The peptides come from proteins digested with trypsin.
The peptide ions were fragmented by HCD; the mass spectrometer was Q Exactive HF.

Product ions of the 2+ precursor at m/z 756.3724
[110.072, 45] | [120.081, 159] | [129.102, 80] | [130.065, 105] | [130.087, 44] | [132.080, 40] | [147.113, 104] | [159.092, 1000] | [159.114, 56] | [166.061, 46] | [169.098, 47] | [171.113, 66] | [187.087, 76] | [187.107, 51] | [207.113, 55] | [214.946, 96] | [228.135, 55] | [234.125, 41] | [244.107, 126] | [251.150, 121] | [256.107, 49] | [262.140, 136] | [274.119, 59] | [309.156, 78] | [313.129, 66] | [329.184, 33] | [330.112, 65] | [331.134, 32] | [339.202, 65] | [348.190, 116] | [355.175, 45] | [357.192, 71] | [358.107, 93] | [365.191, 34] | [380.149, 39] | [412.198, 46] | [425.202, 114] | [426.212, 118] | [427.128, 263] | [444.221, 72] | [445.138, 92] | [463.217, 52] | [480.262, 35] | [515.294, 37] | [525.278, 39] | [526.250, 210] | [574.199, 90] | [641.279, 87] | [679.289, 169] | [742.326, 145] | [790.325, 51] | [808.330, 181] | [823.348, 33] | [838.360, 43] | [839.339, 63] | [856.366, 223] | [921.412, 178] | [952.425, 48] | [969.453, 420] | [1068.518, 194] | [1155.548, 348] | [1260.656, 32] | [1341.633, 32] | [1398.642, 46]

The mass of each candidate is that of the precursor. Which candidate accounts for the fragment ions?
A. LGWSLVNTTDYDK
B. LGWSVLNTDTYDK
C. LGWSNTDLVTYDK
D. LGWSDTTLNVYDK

Candidate B, LGWSVLNTDTYDK. Number of matched b and y ions: 13 for A, 15 for B, 11 for C and 10 for D.

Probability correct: 99%
Matched peaks:
- y1, 147.11
- y2, 262.14
- y3, 425.20
- y4, 526.25
- y5, 641.28
- y6, 742.33
- y7, 856.37
- y8, 969.45
- y9, 1068.52
- y10, 1155.55
- y11, 1341.63
- y12, 1398.64
- b2, 171.11
- b3, 357.19
- b4, 444.22
- y1-H2O, 129.10
- y1-NH3, 130.09
- y7-H2O, 838.36
- y7-NH3, 839.34
- y8-NH3, 952.43
- b4-H2O, 426.21
- b5-H2O, 525.28
- internal-SV-CO, 159.11
- internal-SV-H2O, 169.10
- internal-SV, 187.11
- internal-LN, 228.14
- internal-GW, 244.11
- internal-WS-H2O, 256.11
- internal-WS, 274.12
- internal-LNT, 329.18
- W immonium, 159.09